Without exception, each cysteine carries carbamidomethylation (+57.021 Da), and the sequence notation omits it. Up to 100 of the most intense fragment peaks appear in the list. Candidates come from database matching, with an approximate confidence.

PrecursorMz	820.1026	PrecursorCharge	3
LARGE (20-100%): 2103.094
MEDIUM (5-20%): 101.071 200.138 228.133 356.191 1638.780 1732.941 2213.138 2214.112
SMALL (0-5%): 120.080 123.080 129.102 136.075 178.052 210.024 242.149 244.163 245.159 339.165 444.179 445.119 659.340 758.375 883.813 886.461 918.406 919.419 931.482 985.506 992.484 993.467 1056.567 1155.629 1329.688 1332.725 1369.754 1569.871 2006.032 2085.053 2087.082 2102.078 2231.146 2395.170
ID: NLQPGSEYTVTLVAVKGNQQSPK
Match confidence: 99%
Modifications: none
Mass error: -0.2 ppm
Matched intensity: 82%
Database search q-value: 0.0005
Taxon: Mus musculus
Fragment ions:
* 101.071 = imm Q
* 129.102 = y1-H2O
* 136.075 = imm Y
* 200.138 = a2
* 228.133 = b2
* 242.149 = int LQ
* 244.163 = y2
* 339.165 = b3-NH3
* 356.191 = b3
* 758.375 = y7
* 886.461 = y8
* 931.482 = y17^2
* 1056.567 = y10
* 1155.629 = y11
* 1369.754 = y13
* 1569.871 = y15
* 1732.941 = y16
* 2006.032 = y19
* 2085.053 = y20-H2O
* 2103.094 = y20
* 2213.138 = y21-H2O
* 2214.112 = y21-NH3
* 2231.146 = y21

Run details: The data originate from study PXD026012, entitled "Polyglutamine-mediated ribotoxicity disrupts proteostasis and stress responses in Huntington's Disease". The study covers Homo sapiens and Mus musculus. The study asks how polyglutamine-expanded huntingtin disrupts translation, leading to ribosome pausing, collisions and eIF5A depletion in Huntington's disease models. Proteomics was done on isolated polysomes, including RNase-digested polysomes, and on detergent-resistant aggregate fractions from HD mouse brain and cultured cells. Sample conditions: method: HCD, Orbitrap MS/MS peak list (MaxQuant). Digestion was done with trypsin. Peaks come from MaxQuant's processed lists, in which most multiply charged fragments are given as 1+.